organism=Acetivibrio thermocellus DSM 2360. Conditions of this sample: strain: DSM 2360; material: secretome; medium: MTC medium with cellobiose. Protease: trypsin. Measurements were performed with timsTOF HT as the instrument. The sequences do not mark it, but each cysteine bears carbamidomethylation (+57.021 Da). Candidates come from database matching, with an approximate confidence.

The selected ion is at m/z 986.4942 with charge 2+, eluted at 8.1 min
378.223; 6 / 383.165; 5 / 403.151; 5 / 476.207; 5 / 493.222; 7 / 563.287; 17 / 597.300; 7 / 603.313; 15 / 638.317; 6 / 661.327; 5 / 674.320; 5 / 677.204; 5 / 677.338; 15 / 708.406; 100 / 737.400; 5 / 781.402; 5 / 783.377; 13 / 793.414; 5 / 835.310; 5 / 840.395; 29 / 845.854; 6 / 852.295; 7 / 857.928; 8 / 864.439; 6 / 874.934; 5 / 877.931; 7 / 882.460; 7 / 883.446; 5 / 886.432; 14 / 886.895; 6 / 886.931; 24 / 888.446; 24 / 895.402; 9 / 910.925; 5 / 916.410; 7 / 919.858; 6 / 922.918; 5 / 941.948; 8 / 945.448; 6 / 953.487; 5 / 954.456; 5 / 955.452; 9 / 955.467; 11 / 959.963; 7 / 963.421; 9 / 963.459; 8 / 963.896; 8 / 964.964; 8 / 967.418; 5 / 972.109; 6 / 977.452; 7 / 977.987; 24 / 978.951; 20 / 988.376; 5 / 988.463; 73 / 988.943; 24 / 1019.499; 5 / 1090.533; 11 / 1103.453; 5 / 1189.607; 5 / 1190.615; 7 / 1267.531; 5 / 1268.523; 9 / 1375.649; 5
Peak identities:
563.287	y_4
597.300	b_6
677.338	y_5
783.377	b_7
840.395	y_6
857.928	y_13(2+)
864.439	b_8-H2O
877.931	y_14-NH3(2+)
882.460	b_8
886.432	y_14(2+)
886.931	y_14(2+) M+1
953.487	y_7
977.987	parent-NH3(2+)
1019.499	b_9
1090.533	y_8
1189.607	y_9
1190.615	y_9 M+1
Sequences that fit:
  TVGPNQWVHLYNPQYR, confident
Calculated monoisotopic mass: 1970.9751 Da
Bond coverage: 9 of 15
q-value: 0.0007
Protein match: Beta-xylanase (Cthe_0912, A3DDW7)
Position in protein: 668-683
Precursor neutral mass: 1970.974 Da
Residues whose order the peaks leave open: T1-V2, P4-Q6, P13-R16